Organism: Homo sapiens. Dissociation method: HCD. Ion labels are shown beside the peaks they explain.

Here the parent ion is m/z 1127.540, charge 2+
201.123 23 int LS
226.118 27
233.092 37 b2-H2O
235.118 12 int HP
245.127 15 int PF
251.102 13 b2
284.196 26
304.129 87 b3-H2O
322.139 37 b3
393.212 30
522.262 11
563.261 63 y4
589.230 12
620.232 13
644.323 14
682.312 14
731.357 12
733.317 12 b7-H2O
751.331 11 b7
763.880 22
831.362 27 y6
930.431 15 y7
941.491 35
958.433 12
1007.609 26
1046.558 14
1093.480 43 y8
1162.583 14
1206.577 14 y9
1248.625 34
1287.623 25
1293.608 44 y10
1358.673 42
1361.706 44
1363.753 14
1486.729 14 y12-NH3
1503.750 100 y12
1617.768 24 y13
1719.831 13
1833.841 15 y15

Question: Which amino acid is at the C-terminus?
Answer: Asparagine, written N.

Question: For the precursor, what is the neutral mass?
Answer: 2253.065 Da, which is the difference m/z − 1.00728 multiplied by 2.

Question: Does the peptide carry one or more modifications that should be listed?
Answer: No, none to report.

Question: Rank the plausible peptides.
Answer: YSAVDTNPLSLYVMHPFWN
How sure: 99%
Not ruled out: nothing close